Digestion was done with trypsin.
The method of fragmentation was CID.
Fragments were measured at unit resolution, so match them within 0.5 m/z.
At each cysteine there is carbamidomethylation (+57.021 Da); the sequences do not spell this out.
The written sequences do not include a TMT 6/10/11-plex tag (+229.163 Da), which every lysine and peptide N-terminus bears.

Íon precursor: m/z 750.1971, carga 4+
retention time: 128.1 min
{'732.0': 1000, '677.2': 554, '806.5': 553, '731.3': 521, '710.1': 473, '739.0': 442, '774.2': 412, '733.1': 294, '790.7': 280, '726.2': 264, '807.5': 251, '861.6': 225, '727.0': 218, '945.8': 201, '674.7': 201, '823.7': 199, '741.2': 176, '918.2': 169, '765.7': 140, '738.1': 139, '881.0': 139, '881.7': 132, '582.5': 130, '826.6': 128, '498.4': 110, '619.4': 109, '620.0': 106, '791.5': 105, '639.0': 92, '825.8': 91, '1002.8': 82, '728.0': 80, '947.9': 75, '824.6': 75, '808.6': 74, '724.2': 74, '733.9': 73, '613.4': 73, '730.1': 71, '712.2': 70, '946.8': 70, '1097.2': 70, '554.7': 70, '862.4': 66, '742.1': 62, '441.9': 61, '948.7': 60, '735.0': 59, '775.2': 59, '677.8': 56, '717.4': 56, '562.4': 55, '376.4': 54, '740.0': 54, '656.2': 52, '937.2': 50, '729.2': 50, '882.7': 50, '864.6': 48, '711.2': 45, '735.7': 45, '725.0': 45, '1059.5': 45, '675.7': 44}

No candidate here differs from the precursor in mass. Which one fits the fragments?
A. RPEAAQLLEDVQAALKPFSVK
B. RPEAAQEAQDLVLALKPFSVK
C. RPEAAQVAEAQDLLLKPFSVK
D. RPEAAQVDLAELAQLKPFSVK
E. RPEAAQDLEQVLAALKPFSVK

Choose A, RPEAAQLLEDVQAALKPFSVK.

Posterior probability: 0.99
Assignments: 376.4 y1, 441.9 b6++, 498.4 b7++, 562.4 y3, 582.5 y6++, 619.4 b9++, 639.0 y7++, 674.7 y8++, 677.2 b10++, 710.1 y9++, 774.2 y10++, 790.7 b12++, 806.5 y5, 807.5 y5 iso1, 823.7 y11++, 825.8 b13++, 861.6 b14++, 881.0 y12++, 918.2 b15++, 945.8 y13++